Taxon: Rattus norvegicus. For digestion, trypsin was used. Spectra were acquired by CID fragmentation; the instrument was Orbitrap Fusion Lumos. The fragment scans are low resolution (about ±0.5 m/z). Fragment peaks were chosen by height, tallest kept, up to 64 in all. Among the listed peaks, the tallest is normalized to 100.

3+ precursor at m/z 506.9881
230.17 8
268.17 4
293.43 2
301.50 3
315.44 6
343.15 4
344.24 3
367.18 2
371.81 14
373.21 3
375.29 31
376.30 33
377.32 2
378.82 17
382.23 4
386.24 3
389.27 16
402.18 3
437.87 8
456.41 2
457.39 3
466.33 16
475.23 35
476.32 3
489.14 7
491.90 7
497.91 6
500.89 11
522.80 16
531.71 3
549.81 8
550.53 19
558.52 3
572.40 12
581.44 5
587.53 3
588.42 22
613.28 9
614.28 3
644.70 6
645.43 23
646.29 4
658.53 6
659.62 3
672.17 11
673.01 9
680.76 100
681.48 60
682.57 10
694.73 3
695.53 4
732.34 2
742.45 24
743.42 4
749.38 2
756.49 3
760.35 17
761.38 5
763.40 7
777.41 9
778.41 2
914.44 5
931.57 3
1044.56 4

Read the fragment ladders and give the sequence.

The precursor sits at m/z 506.9881 with charge 3+, so the neutral mass is 1517.942 Da.

The y-ion series, read from the C-terminus, with a start of 19.018 (water plus a proton):
y1 376.30: +357.28 = K(+229.16)
y2 475.23: +98.93 = V
y3 588.42: +113.19 = L/I
y4 645.43: +57.01 = G
y5 742.45: +97.02 = P
Intact peptide (MH+) less the final y ion: 776.50 = a gap that this step does not resolve

Beginning at a proton (1.007), read the b ions from the N-terminus:
b1 386.24: +385.23 = R with the terminal +229.16
b(n) 777.41: +391.17 = a gap that this step does not resolve
b(n) 931.57: +154.16 = perhaps G + P (order unknown)
b(n) 1044.56: +112.99 = L/I
The last b ion falls 456.38 short of MH+ minus water, which corresponds to perhaps K(+229.16) + V (order unknown)

These singly charged ions give only part of the sequence: [+229.1629]-R<391.17>PGLVK[+229.1629]. Read L as L or I.

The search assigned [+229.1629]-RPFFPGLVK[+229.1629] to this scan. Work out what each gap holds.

Gap 391.17 -> PFF (391.190)
Peptide mass: 1517.949 Da (calculated).

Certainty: high, 99%
Interpreted peaks: [(376.30, "y1"), (475.23, "y2"), (588.42, "y3"), (645.43, "y4"), (742.45, "y5"), (371.81, "y5++"), (386.24, "b1"), (777.41, "b4"), (389.27, "b4++"), (437.87, "b5++"), (931.57, "b6"), (1044.56, "b7"), (522.80, "b7++"), (572.40, "b8++"), (613.28, "b3-NH3"), (914.44, "b6-NH3"), (466.33, "b6++ or b2-NH3"), (500.89, "parent-H2O+++"), (377.32, "y1 isotope"), (476.32, "y2 isotope"), (614.28, "b3-NH3 isotope"), (646.29, "y4 isotope"), (743.42, "y5 isotope"), (778.41, "b4 isotope")]